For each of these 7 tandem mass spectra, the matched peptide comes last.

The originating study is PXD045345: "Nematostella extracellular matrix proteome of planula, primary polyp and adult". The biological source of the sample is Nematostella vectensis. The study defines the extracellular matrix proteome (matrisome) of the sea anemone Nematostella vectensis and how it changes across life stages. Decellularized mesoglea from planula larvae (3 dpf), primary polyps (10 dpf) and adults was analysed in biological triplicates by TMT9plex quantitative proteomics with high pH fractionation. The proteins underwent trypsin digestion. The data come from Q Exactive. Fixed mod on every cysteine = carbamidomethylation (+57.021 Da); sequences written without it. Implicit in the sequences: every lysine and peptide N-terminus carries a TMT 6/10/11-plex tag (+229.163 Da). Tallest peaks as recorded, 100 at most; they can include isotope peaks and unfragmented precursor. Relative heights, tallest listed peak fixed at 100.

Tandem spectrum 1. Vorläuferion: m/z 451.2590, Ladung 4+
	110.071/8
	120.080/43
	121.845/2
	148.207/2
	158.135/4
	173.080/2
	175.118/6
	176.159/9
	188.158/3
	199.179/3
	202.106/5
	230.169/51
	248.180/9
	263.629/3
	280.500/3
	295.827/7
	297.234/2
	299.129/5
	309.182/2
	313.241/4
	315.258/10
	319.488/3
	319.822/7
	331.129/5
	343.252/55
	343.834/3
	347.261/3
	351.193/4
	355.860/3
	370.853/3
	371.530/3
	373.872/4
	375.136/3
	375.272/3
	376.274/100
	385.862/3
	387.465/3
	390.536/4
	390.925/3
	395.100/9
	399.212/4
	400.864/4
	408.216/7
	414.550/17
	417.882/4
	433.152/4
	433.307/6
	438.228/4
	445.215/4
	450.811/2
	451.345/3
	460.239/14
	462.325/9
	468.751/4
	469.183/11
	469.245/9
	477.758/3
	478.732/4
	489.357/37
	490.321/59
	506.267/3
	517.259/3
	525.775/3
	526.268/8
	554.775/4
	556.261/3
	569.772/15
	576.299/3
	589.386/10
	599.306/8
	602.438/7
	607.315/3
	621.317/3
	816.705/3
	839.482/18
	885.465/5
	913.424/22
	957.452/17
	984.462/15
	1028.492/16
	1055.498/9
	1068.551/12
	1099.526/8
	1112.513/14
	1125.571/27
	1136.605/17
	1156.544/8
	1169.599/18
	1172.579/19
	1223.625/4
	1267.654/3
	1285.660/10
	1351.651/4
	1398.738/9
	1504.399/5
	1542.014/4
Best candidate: LFVTNDAATIIK with a calcium ion in place of two protons (+37.947 Da); the site is not settled - 90%
Species: Nematostella vectensis
Annotation:
ion	m/z
imm F	120.08
whole tag	230.17
a1+	315.26
b1+	343.25
y1+	376.27
a2+	462.33
y2+	489.36
b2+	490.32
b3+	589.39
y3+	602.44
y9++	607.32
b6+	957.45
b7+	1028.49
b8+	1099.53

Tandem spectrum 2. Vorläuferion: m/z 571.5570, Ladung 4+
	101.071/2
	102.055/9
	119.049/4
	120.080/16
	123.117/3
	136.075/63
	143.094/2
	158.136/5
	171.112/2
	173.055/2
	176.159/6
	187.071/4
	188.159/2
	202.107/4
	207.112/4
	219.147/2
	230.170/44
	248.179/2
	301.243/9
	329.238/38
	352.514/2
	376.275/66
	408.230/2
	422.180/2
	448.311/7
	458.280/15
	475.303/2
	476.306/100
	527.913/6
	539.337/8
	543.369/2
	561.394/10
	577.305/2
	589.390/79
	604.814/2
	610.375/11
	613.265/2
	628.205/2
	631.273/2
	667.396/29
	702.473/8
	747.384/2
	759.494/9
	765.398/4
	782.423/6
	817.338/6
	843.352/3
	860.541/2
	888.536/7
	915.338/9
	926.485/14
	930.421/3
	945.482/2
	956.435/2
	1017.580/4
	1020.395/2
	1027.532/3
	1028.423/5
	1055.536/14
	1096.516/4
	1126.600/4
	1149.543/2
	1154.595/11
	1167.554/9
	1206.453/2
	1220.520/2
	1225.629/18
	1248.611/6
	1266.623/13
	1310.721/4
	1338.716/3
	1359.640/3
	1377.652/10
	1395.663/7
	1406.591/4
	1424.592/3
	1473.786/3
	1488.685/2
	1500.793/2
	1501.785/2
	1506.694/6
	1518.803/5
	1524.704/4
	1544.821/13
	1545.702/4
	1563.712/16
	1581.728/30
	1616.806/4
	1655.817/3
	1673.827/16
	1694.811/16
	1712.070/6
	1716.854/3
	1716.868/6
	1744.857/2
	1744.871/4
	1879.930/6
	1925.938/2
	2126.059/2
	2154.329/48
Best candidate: VFLLGEEVALYDGAYK + a potassium ion in place of a proton (+37.956 Da) (site open) - 90%
Species: Nematostella vectensis
Annotation:
ion	m/z
imm E	102.06
imm F	120.08
imm Y	136.08
int LG	171.11
int DG	173.06
int GE	187.07
whole tag	230.17
a1+	301.24
b1+	329.24
y1+	376.28
a2+	448.31
b2+	476.31
y2+	539.34
a3+	561.39
b3+	589.39
y3+	610.38
y4+	667.40
b4+	702.47
b5+	759.49
y5-NH3+	765.40
y5+	782.42
a6+	860.54
b6+	888.54
y6+	945.48
b7+	1055.54
a8+	1126.60
b8+	1154.60
b9+	1225.63
a10+	1310.72
b10+	1338.72
y10-H2O+	1377.65
y10+	1395.66
a11+	1473.79
b11+	1501.79
y11-H2O+	1506.69
y11+	1524.70
y12-H2O+	1563.71
y12+	1581.73
b12+	1616.81
b13-H2O+	1655.82
b13+	1673.83
y13+	1694.81
a14+	1716.87
b14+	1744.87

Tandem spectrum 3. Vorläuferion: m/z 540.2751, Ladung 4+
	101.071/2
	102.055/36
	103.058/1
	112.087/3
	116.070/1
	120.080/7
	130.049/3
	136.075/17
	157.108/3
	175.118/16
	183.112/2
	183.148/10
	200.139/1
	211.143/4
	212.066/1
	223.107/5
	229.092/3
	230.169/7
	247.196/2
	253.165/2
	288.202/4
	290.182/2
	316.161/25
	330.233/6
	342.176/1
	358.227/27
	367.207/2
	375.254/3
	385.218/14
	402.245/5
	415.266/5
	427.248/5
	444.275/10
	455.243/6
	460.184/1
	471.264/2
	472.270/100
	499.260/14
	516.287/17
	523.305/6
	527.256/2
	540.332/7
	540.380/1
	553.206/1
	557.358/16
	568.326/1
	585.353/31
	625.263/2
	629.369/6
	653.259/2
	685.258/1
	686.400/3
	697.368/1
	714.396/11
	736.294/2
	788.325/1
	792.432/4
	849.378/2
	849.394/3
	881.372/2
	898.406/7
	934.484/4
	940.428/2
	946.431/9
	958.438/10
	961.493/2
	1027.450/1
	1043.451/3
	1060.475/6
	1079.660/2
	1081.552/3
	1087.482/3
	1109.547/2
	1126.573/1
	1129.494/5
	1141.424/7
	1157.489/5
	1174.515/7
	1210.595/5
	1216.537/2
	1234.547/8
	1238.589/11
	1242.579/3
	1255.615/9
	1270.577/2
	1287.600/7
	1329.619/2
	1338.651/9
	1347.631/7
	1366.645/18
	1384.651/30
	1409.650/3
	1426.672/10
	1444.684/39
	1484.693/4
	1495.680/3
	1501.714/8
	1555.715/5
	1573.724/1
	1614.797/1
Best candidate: QNLEPLFEQYINNLR with a calcium ion in place of two protons (+37.947 Da); the site is not settled - 90%
Annotation:
ion	m/z
imm Q	101.07
imm E	102.06
imm E M+1	103.06
imm R-NH3	112.09
imm F	120.08
imm Y	136.08
y1-H2O+	157.11
y1+	175.12
int PL-CO	183.15
int PL	211.14
int NN	229.09
whole tag	230.17
y2+	288.20
a1+	330.23
int INN	342.18
b1+	358.23
y3-NH3+	385.22
y3+	402.25
a2+	444.28
b2-NH3+	455.24
b2+	472.27
y4-NH3+	499.26
y4+	516.29
a3+	557.36
b3-NH3+	568.33
b3+	585.35
y5+	629.37
int PLFE(ca)Q	653.26
a4+	686.40
b4-NH3+	697.37
b4+	714.40
y6+	792.43
y8+	1087.48
a8+	1210.60
y9-H2O+	1216.54
y9+	1234.55
b8+	1238.59
y10-H2O+	1329.62
a9+	1338.65
y10+	1347.63
b9+	1366.65
y11-H2O+	1426.67
y11+	1444.68
y12-H2O+	1555.72
y12+	1573.72

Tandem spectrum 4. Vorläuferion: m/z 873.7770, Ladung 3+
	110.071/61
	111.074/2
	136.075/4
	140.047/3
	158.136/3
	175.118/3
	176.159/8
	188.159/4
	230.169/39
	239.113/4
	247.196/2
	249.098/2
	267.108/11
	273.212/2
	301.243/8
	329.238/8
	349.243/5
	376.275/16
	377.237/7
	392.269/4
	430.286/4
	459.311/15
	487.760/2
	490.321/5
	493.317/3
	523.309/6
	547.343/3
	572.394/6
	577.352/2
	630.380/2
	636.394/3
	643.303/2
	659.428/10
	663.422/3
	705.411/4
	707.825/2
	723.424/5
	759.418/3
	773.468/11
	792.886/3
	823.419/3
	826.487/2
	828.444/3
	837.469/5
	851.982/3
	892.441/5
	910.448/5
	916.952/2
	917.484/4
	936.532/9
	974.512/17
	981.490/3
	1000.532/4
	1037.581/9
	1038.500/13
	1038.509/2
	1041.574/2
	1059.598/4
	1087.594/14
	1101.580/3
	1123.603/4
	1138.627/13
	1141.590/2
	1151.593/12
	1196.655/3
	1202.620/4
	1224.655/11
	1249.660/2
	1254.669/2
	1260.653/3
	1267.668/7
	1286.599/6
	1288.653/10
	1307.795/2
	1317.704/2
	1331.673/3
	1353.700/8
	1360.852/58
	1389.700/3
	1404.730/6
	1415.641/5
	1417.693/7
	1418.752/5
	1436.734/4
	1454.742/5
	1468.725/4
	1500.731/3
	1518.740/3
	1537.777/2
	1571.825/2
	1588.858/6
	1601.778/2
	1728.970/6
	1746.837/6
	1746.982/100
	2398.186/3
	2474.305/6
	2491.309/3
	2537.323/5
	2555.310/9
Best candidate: FLGMESSGIHETTYNSIM(ox)K - 99%
Calculated mass: 2618.3126 Da; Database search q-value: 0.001; Species: Nematostella vectensis
Annotation:
ion	m/z
imm H	110.07
imm H M+1	111.07
imm Y	136.08
whole tag	230.17
a1+	349.24
y1+	376.28
b1+	377.24
y2-CH4SO+	459.31
b2+	490.32
y2+	523.31
b3+	547.34
y3-CH4SO+	572.39
y3+	636.39
y4-CH4SO+	659.43
y4-H2O+	705.41
y4+	723.42
y5-CH4SO+	773.47
y5+	837.47
y6-CH4SO+	936.53
b7+	981.49
y6+	1000.53
y7-CH4SO+	1037.58
b8+	1038.51
y7+	1101.58
a9+	1123.60
y8-CH4SO+	1138.63
b9+	1151.59
y8+	1202.62
a10+	1260.65
y9-CH4SO+	1267.67
b10+	1288.65
y9+	1331.67
a11+	1389.70
y10-CH4SO+	1404.73
b11+	1417.69
y10+	1468.73
b12-H2O+	1500.73
b12+	1518.74
b13-H2O+	1601.78

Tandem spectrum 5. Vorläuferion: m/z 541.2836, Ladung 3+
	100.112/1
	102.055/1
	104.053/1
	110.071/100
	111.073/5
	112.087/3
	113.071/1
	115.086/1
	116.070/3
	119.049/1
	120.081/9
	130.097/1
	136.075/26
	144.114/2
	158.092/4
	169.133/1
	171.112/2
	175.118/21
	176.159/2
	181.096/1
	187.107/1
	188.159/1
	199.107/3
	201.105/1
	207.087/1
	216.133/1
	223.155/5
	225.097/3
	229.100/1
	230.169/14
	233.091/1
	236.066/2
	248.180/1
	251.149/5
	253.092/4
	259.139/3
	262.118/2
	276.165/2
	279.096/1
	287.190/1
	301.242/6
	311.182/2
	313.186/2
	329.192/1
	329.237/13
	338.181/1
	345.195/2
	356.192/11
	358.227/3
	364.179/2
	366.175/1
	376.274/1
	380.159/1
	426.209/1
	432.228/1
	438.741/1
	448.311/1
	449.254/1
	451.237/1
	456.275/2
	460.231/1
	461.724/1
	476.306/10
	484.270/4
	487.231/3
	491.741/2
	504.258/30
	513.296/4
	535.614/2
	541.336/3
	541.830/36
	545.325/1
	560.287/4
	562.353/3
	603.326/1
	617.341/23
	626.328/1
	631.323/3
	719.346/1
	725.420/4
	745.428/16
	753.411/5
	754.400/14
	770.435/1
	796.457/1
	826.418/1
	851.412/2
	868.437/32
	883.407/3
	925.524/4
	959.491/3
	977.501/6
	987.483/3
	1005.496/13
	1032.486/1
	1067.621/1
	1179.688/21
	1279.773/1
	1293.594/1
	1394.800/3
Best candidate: VFNYN(deam)HLMPTR - 99%
Calculated mass: 1620.8285 Da; Species: Nematostella vectensis
Annotation:
ion	m/z
imm M	104.05
imm H	110.07
imm H M+1	111.07
imm R-NH3	112.09
imm F	120.08
imm Y	136.08
y1-NH3+	158.09
int PT-CO	171.11
y1+	175.12
int PT-H2O	181.10
int PT	199.11
int MP-CO	201.11
int HL-CO	223.16
int N(deam)H-CO	225.10
int MP	229.10
whole tag	230.17
int HL	251.15
int N(deam)H	253.09
y2-NH3+	259.14
int FN	262.12
y2+	276.17
int YN(deam)	279.10
a1+	301.24
b1+	329.24
y3-NH3+	356.19
int N(deam)HL	366.18
y7-H2O++	426.21
a2+	448.31
b2+	476.31
y4-NH3+	487.23
y4+	504.26
a3+	562.35
y5+	617.34
a4+	725.42
b4+	753.41
y6+	754.40
b5-NH3+	851.41
b5+	868.44
a6+	977.50
b6-H2O+	987.48
b6+	1005.50
y8+	1032.49
y10+	1293.59

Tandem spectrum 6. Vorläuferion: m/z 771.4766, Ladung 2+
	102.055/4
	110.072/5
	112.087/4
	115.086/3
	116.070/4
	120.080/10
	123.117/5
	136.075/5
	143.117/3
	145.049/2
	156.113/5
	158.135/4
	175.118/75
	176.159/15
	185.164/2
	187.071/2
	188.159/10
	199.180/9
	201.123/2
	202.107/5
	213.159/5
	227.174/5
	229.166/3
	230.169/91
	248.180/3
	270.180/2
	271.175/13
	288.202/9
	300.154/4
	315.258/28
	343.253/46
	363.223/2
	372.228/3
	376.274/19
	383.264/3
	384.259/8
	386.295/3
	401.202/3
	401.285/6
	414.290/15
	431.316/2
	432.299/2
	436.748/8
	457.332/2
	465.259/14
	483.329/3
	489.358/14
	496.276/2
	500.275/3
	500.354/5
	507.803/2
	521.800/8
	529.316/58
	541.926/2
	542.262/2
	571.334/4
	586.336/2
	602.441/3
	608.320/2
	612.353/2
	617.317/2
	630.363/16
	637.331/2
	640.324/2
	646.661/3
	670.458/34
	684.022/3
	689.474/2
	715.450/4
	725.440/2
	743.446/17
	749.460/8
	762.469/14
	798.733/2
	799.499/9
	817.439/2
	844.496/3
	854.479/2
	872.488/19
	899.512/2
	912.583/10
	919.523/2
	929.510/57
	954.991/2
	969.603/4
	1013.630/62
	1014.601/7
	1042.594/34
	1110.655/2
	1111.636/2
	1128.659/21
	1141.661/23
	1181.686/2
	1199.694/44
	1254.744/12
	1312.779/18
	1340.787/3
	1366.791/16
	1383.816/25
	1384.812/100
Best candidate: LADTLEGIVLIR - 99%
Calculated mass: 1540.9391 Da; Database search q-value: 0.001; Species: Nematostella vectensis
Annotation:
ion	m/z
imm E	102.06
imm R-NH3	112.09
y1+	175.12
int IV-CO	185.16
int AD	187.07
int LI-CO	199.18
int IV	213.16
int LI	227.17
whole tag	230.17
int GIV	270.18
y2-NH3+	271.18
y2+	288.20
int LEG	300.15
a1+	315.26
b1+	343.25
int GIVL	383.26
y3-NH3+	384.26
a2+	386.30
int ADTL	401.20
y3+	401.29
b2+	414.29
y4-NH3+	483.33
y4+	500.35
b3+	529.32
b4-H2O+	612.35
b4+	630.36
y6+	670.46
a5+	715.45
b5-H2O+	725.44
b5+	743.45
precursor-H2O++	762.47
y7+	799.50
a6+	844.50
b6-H2O+	854.48
b6+	872.49
y8+	912.58
b7+	929.51
y9+	1013.63
a8+	1014.60
b8+	1042.59
y10-H2O+	1110.66
y10-NH3+	1111.64
y10+	1128.66
b9+	1141.66
y11-H2O+	1181.69
y11+	1199.69
b10+	1254.74

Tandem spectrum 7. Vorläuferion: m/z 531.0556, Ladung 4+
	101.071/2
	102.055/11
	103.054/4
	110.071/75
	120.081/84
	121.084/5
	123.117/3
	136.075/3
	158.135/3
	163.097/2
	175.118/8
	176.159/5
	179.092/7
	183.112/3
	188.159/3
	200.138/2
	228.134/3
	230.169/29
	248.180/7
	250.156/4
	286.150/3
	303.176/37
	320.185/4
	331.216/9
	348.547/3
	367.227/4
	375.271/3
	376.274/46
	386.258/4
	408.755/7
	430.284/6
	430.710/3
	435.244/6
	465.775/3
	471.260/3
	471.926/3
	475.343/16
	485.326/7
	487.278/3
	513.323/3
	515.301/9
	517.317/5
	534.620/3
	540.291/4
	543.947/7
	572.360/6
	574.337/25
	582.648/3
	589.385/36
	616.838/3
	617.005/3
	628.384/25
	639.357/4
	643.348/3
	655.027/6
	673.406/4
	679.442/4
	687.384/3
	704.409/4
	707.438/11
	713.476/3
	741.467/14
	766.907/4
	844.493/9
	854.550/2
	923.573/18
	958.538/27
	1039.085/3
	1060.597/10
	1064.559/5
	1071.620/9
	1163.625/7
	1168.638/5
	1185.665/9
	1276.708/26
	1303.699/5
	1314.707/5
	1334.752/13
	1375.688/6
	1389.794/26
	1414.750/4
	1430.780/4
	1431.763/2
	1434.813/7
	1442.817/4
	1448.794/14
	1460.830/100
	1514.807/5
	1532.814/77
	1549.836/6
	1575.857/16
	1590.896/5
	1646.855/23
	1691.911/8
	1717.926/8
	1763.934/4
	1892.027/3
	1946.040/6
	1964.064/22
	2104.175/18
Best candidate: TVSGVNGPLVILDNVK, carrying a calcium ion in place of two protons (+37.947 Da) at an undetermined site - 90%
Species: Nematostella vectensis
Annotation:
ion	m/z
whole tag	230.17
b1+	331.22
y1+	376.27
b2+	430.28
y2+	475.34
b3+	517.32
y3-NH3+	572.36
b4+	574.34
y3+	589.39
b5+	673.41
y10+	1334.75
y11-H2O+	1430.78
y11-NH3+	1431.76
y11+	1448.79
b13-H2O+	1514.81
b13+	1532.81
b14+	1646.86
y14+	1691.91